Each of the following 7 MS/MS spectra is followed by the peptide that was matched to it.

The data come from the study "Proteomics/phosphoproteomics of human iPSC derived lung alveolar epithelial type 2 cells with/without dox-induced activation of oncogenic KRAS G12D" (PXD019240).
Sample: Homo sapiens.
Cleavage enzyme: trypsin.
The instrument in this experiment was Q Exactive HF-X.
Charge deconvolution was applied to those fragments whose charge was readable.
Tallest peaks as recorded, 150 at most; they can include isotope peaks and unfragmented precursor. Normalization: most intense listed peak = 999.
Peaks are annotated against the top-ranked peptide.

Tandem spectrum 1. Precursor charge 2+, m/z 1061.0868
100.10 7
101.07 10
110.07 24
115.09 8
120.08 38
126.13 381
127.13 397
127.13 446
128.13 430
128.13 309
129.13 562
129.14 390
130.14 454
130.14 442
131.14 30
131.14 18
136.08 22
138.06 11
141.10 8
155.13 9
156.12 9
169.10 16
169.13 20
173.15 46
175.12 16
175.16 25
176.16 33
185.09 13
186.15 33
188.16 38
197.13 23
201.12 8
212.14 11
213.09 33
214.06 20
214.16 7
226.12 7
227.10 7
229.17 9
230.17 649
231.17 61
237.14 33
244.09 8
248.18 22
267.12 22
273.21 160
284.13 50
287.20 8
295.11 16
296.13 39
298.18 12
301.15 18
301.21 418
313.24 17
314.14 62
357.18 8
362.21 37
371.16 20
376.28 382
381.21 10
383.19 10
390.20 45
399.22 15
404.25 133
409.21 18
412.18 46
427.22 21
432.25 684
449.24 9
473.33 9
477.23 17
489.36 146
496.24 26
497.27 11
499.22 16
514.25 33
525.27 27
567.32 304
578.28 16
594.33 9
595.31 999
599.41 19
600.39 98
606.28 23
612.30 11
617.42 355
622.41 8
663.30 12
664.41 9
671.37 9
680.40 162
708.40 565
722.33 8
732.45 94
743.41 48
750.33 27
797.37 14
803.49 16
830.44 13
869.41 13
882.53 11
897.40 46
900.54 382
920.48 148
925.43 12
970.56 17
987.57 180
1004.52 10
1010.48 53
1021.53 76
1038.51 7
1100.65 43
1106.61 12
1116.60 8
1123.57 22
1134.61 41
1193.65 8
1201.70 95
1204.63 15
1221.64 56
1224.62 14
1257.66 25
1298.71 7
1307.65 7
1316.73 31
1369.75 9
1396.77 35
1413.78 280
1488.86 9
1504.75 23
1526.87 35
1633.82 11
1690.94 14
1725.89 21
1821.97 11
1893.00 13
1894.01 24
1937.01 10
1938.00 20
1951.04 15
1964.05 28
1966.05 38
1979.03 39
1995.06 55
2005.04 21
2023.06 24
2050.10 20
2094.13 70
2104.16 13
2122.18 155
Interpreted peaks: [(376.28, "y(1)"), (489.36, "y(2)"), (617.42, "y(3)"), (732.45, "y(4)"), (803.49, "y(5)"), (900.54, "y(6)"), (987.57, "y(7)"), (1100.65, "y(8)"), (1201.70, "y(9)"), (1316.73, "y(10)"), (1413.78, "y(11)"), (1526.87, "y(12)"), (301.21, "b(1)"), (432.25, "b(2)"), (595.31, "b(3)"), (708.40, "b(4)"), (920.48, "b(6)"), (1021.53, "b(7)"), (1134.61, "b(8)"), (1221.64, "b(9)"), (1504.75, "b(12)"), (599.41, "y(3)-H2O"), (600.39, "y(3)-NH3"), (882.53, "y(6)-H2O"), (1298.71, "y(10)-H2O"), (1396.77, "y(11)-NH3"), (1116.60, "b(8)-H2O"), (273.21, "a(1)"), (404.25, "a(2)"), (567.32, "a(3)"), (680.40, "a(4)"), (1106.61, "a(8)"), (1193.65, "a(9)"), (141.10, "int(PA-CO)"), (169.10, "int(PA)"), (185.09, "int(SP)"), (201.12, "int(LS)"), (213.09, "int(PD)"), (244.09, "int(DQ)"), (267.12, "int(MY-CO)"), (284.13, "int(PAD)"), (295.11, "int(MY)"), (296.13, "int(PDT-H2O)"), (298.18, "int(LSP)"), (314.14, "int(PDT)"), (357.18, "int(DQL)"), (371.16, "int(SPAD)"), (399.22, "int(TLSP)"), (412.18, "int(PADQ)"), (427.22, "int(LPDT)"), (514.25, "int(PDTLS)"), (525.27, "int(PADQL)"), (101.07, "imm Q"), (136.08, "imm Y"), (230.17, "intact tag"), (126.13, "tag reporter"), (127.13, "tag reporter"), (127.13, "tag reporter"), (128.13, "tag reporter"), (128.13, "tag reporter"), (129.13, "tag reporter"), (129.14, "tag reporter"), (130.14, "tag reporter"), (130.14, "tag reporter"), (131.14, "tag reporter"), (131.14, "tag reporter"), (231.17, "intact tag iso1")]
Shortlist: {"[+229.1629]-AMYLPDTLSPADQLK[+229.1629]": 0.99}
Elemental formula: C90[13C]8H159N19[15N]2O28S
Matched intensity: 86%
Precursor neutral mass: 2120.159 Da

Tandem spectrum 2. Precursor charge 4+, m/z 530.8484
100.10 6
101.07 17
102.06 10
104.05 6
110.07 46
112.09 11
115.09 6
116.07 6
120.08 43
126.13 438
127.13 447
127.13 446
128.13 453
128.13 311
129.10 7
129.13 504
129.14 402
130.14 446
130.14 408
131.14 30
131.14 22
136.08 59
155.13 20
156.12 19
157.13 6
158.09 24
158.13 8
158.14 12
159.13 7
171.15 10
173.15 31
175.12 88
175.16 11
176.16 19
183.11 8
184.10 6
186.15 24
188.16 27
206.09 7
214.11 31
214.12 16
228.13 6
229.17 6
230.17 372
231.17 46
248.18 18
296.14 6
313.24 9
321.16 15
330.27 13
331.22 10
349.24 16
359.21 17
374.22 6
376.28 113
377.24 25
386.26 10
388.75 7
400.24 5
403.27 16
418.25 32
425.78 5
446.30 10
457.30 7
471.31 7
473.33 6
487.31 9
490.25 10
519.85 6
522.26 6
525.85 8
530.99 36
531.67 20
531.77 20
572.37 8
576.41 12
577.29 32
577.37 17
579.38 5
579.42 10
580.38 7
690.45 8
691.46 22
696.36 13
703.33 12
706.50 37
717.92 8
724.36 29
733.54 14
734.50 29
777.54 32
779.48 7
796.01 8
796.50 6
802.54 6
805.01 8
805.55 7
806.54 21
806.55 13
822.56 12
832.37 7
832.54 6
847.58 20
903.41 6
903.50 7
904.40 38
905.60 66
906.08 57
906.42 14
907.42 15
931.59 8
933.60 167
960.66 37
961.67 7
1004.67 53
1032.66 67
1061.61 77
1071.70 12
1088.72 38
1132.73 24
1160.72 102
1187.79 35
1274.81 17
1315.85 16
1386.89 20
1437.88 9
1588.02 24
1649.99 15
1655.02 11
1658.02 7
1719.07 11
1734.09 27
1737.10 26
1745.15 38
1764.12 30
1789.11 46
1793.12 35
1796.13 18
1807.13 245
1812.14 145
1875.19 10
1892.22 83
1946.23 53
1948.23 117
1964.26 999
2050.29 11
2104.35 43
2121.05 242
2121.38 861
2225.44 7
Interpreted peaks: [(376.28, "y(1)"), (733.54, "y(2)"), (847.58, "y(3)"), (960.66, "y(4)"), (1088.72, "y(5)"), (1187.79, "y(6)"), (1315.85, "y(7)"), (1386.89, "y(8)"), (377.24, "b(1)"), (734.50, "b(2)"), (403.27, "b(3)²⁺"), (933.60, "b(4)"), (1032.66, "b(5)"), (1160.72, "b(6)"), (1071.70, "y(5)-NH3"), (349.24, "a(1)"), (706.50, "a(2)"), (777.54, "a(3)"), (905.60, "a(4)"), (1004.67, "a(5)"), (1132.73, "a(6)"), (101.07, "imm Q"), (120.08, "imm F"), (230.17, "intact tag"), (126.13, "tag reporter"), (127.13, "tag reporter"), (127.13, "tag reporter"), (128.13, "tag reporter"), (128.13, "tag reporter"), (129.13, "tag reporter"), (129.14, "tag reporter"), (130.14, "tag reporter"), (130.14, "tag reporter"), (131.14, "tag reporter"), (131.14, "tag reporter"), (231.17, "intact tag iso1"), (961.67, "y(4) iso1")]
Shortlist: {"[+229.1629]-FK[+229.1629]AQVQLNK[+229.1629]K[+229.1629]": 0.99}
Elemental formula: C87[13C]16H174N20[15N]4O22
Matched intensity: 54%
Precursor neutral mass: 2119.364 Da

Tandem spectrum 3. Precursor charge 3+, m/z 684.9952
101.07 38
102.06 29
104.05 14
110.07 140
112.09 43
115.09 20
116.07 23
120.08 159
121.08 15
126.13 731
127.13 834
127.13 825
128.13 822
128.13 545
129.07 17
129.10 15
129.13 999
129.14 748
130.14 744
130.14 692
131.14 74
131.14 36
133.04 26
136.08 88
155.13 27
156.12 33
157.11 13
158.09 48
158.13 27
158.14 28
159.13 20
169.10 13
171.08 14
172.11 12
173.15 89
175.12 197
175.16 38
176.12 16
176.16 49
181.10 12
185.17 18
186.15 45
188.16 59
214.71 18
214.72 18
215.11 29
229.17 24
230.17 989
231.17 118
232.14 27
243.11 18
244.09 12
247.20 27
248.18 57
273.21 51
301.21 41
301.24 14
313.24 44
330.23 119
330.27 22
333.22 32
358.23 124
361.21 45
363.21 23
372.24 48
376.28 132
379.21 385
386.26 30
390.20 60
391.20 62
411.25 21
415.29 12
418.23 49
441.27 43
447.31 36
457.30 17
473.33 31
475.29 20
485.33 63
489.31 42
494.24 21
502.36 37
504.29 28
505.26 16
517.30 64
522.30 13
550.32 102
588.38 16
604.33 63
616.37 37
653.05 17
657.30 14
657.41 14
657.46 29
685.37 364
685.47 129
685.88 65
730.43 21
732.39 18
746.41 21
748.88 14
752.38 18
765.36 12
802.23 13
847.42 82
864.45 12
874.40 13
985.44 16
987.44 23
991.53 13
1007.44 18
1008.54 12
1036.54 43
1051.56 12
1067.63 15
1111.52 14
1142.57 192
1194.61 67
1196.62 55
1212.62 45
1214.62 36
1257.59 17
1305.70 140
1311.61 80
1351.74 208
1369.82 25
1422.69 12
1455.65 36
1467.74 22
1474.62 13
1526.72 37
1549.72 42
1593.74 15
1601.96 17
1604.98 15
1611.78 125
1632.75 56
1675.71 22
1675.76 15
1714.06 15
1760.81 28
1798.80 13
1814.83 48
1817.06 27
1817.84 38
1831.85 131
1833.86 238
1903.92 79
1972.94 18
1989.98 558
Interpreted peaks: [(175.12, "y(1)"), (232.14, "y(2)"), (379.21, "y(3)"), (494.24, "y(4)"), (1142.57, "y(7)"), (1257.59, "y(8)"), (358.23, "b(1)"), (505.26, "b(2)"), (157.11, "y(1)-H2O"), (158.09, "y(1)-NH3"), (215.11, "y(2)-NH3"), (441.27, "b(2)-CH4SO"), (604.33, "b(3)-CH4SO"), (732.39, "b(4)-CH4SO"), (847.42, "b(5)-CH4SO"), (1007.44, "b(6)-CH4SO"), (330.23, "a(1)"), (101.07, "imm Q"), (104.05, "imm M"), (112.09, "imm R-NH3"), (120.08, "imm F"), (133.04, "imm C(cam)"), (136.08, "imm Y"), (230.17, "intact tag"), (126.13, "tag reporter"), (127.13, "tag reporter"), (127.13, "tag reporter"), (128.13, "tag reporter"), (128.13, "tag reporter"), (129.13, "tag reporter"), (129.14, "tag reporter"), (130.14, "tag reporter"), (130.14, "tag reporter"), (131.14, "tag reporter"), (131.14, "tag reporter"), (121.08, "imm F iso1"), (176.12, "y(1) iso1"), (231.17, "intact tag iso1")]
Shortlist: {"[+229.1629]-QM[+15.9949]YQDC[+57.0215]MK[+229.1629]DFGR": 0.99}
Elemental formula: C81[13C]8H139N21[15N]2O26S3
Matched intensity: 65%
Precursor neutral mass: 2051.964 Da

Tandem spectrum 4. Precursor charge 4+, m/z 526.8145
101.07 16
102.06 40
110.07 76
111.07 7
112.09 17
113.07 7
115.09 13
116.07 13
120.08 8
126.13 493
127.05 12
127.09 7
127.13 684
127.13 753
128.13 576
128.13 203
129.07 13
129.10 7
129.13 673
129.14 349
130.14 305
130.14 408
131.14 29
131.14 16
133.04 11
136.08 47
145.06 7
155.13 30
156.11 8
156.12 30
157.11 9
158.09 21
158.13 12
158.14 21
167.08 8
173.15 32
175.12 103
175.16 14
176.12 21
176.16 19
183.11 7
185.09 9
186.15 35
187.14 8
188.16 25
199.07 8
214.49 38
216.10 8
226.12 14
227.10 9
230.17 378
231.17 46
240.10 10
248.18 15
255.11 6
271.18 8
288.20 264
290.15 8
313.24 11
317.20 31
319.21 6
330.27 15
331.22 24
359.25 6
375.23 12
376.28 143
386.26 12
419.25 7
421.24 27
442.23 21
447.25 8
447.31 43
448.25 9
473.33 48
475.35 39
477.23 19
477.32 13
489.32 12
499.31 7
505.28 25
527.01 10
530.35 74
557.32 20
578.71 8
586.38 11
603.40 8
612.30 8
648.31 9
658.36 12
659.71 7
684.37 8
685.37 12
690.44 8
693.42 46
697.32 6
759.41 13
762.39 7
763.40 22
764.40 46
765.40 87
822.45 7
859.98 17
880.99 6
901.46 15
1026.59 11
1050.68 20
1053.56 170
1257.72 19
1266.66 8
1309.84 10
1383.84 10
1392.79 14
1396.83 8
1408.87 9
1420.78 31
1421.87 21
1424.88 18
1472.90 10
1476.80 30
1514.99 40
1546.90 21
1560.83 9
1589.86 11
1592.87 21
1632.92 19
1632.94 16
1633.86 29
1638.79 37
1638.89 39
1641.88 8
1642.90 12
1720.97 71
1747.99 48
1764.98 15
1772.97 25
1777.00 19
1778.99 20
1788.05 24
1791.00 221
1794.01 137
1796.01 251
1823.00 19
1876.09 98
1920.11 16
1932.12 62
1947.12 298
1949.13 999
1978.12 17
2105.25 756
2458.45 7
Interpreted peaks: [(376.28, "y(1)"), (473.33, "y(2)"), (530.35, "y(3)"), (693.42, "y(4)"), (1050.68, "y(5)"), (1788.05, "y(9)"), (317.20, "b(1)"), (477.23, "b(2)"), (697.32, "b(4)"), (359.25, "y(1)-NH3"), (612.30, "a(3)"), (133.04, "imm C(cam)"), (136.08, "imm Y"), (230.17, "intact tag"), (126.13, "tag reporter"), (127.13, "tag reporter"), (127.13, "tag reporter"), (128.13, "tag reporter"), (128.13, "tag reporter"), (129.13, "tag reporter"), (129.14, "tag reporter"), (130.14, "tag reporter"), (130.14, "tag reporter"), (131.14, "tag reporter"), (131.14, "tag reporter"), (231.17, "intact tag iso1")]
Shortlist: {"[+229.1629]-SC[+57.0215]YGK[+229.1629]K[+229.1629]YGPK[+229.1629]": 0.90}
Elemental formula: C85[13C]16H162N18[15N]4O23S
Matched intensity: 50%
Precursor neutral mass: 2103.229 Da

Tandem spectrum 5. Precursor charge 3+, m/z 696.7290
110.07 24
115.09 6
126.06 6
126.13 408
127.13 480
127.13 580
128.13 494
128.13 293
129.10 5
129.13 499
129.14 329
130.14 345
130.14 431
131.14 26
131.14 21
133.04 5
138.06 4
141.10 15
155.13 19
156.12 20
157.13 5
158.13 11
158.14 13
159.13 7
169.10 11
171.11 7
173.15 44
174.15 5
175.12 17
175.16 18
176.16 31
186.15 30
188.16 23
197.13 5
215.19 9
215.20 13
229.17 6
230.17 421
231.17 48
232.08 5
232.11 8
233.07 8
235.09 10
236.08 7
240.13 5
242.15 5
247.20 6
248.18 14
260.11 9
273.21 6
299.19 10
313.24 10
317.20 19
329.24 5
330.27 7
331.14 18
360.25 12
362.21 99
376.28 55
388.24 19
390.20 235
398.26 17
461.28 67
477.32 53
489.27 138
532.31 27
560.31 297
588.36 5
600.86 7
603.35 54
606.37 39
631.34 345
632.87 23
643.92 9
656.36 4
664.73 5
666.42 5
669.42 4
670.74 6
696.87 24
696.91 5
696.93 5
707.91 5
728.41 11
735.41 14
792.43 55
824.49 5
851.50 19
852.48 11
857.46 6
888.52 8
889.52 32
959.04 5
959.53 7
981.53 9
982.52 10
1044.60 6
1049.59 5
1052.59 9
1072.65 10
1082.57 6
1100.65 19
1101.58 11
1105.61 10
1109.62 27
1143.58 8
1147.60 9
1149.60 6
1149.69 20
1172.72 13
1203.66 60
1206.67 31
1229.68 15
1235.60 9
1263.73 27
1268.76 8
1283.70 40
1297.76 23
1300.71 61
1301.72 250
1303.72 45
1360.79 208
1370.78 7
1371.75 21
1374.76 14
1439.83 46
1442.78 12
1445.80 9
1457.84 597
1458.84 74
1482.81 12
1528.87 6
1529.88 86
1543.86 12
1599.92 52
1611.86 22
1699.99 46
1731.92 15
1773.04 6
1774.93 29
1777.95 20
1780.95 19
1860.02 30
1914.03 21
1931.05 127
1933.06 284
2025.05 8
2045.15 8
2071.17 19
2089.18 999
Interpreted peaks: [(376.28, "y(1)"), (477.32, "y(2)"), (606.37, "y(3)"), (735.41, "y(4)"), (792.43, "y(5)"), (1149.69, "y(6)"), (1263.73, "y(8)"), (1360.79, "y(9)"), (1457.84, "y(10)"), (1528.87, "y(11)"), (1599.92, "y(12)"), (390.20, "b(1)"), (489.27, "b(2)"), (560.31, "b(3)"), (631.34, "b(4)"), (1482.81, "b(11)"), (1611.86, "b(12)"), (588.36, "y(3)-H2O"), (1439.83, "y(10)-H2O"), (362.21, "a(1)"), (461.28, "a(2)"), (532.31, "a(3)"), (603.35, "a(4)"), (141.10, "int(AP-CO)"), (169.10, "int(AP)"), (171.11, "int(VA)"), (240.13, "int(AAP)"), (242.15, "int(VAA)"), (666.42, "int(PPGGK[+229.1629])"), (133.04, "imm C(cam)"), (230.17, "intact tag"), (126.13, "tag reporter"), (127.13, "tag reporter"), (127.13, "tag reporter"), (128.13, "tag reporter"), (128.13, "tag reporter"), (129.13, "tag reporter"), (129.14, "tag reporter"), (130.14, "tag reporter"), (130.14, "tag reporter"), (131.14, "tag reporter"), (131.14, "tag reporter"), (231.17, "intact tag iso1"), (1458.84, "y(10) iso1")]
Shortlist: {"[+229.1629]-C[+57.0215]VAAPPGGK[+229.1629]GEETK[+229.1629]": 0.99}
Elemental formula: C82[13C]12H157N20[15N]3O27S
Matched intensity: 69%
Precursor neutral mass: 2087.165 Da

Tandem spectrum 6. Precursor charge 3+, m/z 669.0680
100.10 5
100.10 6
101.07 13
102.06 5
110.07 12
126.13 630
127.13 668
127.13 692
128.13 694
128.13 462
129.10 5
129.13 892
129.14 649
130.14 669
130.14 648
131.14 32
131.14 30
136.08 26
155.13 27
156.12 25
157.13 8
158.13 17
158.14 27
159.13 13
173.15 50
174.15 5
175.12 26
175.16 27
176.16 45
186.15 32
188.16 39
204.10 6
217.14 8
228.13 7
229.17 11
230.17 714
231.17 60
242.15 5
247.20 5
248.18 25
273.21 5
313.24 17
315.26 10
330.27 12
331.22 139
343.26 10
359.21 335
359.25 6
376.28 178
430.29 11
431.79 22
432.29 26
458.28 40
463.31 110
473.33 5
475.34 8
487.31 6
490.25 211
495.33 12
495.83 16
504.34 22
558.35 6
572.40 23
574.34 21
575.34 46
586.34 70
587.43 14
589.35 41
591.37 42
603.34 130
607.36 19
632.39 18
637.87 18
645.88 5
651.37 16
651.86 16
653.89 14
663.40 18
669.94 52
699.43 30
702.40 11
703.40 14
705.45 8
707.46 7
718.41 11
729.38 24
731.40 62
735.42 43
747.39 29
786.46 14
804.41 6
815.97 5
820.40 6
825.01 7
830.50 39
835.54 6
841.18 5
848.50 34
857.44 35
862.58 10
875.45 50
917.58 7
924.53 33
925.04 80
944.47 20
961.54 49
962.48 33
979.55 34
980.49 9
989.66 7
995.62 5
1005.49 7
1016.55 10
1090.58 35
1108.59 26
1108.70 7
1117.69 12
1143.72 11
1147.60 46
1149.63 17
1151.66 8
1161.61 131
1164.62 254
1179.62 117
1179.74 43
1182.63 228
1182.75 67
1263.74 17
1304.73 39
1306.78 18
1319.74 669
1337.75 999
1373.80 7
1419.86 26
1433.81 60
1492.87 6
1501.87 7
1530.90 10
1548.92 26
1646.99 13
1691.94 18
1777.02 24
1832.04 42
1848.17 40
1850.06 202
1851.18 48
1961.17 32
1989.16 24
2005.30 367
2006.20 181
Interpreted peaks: [(376.28, "y(1)"), (504.34, "y(2)"), (632.39, "y(3)"), (989.66, "y(4)"), (495.33, "y(4)²⁺"), (1306.78, "y(7)"), (653.89, "y(7)²⁺"), (1419.86, "y(8)"), (1646.99, "y(10)"), (359.21, "b(1)"), (458.28, "b(2)"), (586.34, "b(3)"), (699.43, "b(4)"), (786.46, "b(5)"), (1016.55, "b(7)"), (1373.80, "b(8)"), (1501.87, "b(9)"), (359.25, "y(1)-NH3"), (487.31, "y(2)-NH3"), (1530.90, "y(9)-NH3"), (331.22, "a(1)"), (430.29, "a(2)"), (558.35, "a(3)"), (663.40, "p-NH3³⁺"), (101.07, "imm Q"), (102.06, "imm E"), (230.17, "intact tag"), (126.13, "tag reporter"), (127.13, "tag reporter"), (127.13, "tag reporter"), (128.13, "tag reporter"), (128.13, "tag reporter"), (129.13, "tag reporter"), (129.14, "tag reporter"), (130.14, "tag reporter"), (130.14, "tag reporter"), (131.14, "tag reporter"), (131.14, "tag reporter"), (231.17, "intact tag iso1")]
Shortlist: {"[+229.1629]-EVQISTEK[+229.1629]QQK[+229.1629]": 0.90}
Elemental formula: C79[13C]12H156N19[15N]3O27
Matched intensity: 57%
Precursor neutral mass: 2004.182 Da

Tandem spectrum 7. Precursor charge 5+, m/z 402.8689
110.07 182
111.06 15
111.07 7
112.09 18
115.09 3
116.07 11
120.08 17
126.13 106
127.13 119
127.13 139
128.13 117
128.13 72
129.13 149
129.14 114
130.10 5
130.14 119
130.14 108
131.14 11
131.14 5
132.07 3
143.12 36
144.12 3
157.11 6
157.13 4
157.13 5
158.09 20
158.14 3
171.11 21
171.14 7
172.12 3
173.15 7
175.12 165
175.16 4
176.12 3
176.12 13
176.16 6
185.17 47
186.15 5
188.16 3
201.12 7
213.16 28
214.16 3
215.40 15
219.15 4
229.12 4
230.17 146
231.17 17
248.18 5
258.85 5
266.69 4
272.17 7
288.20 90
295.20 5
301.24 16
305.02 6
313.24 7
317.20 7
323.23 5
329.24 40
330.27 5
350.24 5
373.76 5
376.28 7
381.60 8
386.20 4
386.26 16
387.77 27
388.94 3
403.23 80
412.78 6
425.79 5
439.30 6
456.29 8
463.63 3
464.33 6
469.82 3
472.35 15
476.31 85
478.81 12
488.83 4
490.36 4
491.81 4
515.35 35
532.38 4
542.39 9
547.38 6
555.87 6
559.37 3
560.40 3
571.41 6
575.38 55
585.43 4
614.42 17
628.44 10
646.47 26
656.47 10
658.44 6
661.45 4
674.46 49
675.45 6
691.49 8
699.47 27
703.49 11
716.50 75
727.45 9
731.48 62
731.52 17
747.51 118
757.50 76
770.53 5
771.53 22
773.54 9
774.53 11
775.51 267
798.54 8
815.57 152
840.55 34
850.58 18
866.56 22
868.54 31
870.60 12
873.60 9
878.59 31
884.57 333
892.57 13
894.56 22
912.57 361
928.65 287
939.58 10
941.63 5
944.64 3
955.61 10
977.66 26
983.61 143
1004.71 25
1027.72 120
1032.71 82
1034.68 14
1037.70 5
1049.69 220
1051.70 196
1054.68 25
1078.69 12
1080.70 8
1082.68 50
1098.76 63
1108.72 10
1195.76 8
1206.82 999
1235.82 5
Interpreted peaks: [(175.12, "y(1)"), (532.38, "y(2)"), (266.69, "y(2)²⁺"), (323.23, "y(3)²⁺"), (716.50, "y(4)"), (815.57, "y(5)"), (928.65, "y(6)"), (1027.72, "y(7)"), (1098.76, "y(8)"), (1235.82, "y(9)"), (317.20, "b(1)"), (674.46, "b(2)"), (775.51, "b(3)"), (912.57, "b(4)"), (983.61, "b(5)"), (1082.68, "b(6)"), (1195.76, "b(7)"), (157.11, "y(1)-H2O"), (158.09, "y(1)-NH3"), (515.35, "y(2)-NH3"), (628.44, "y(3)-NH3"), (699.47, "y(4)-NH3"), (350.24, "y(4)-NH3²⁺"), (798.54, "y(5)-NH3"), (757.50, "b(3)-H2O"), (894.56, "b(4)-H2O"), (646.47, "a(2)"), (747.51, "a(3)"), (884.57, "a(4)"), (955.61, "a(5)"), (1054.68, "a(6)"), (143.12, "int(AV-CO)"), (171.11, "int(AV)"), (185.17, "int(VL-CO)"), (213.16, "int(VL)"), (542.39, "int(ALK[+229.1629])"), (110.07, "imm H"), (112.09, "imm R-NH3"), (230.17, "intact tag"), (126.13, "tag reporter"), (127.13, "tag reporter"), (127.13, "tag reporter"), (128.13, "tag reporter"), (128.13, "tag reporter"), (129.13, "tag reporter"), (129.14, "tag reporter"), (130.14, "tag reporter"), (130.14, "tag reporter"), (131.14, "tag reporter"), (131.14, "tag reporter"), (111.07, "imm H iso1"), (172.12, "int(AV) iso1"), (176.12, "y(1) iso1"), (214.16, "int(VL) iso1"), (231.17, "intact tag iso1")]
Shortlist: {"[+229.1629]-SK[+229.1629]THAVLVALK[+229.1629]R": 0.99}
Elemental formula: C83[13C]12H167N22[15N]3O21
Matched intensity: 60%
Precursor neutral mass: 2009.308 Da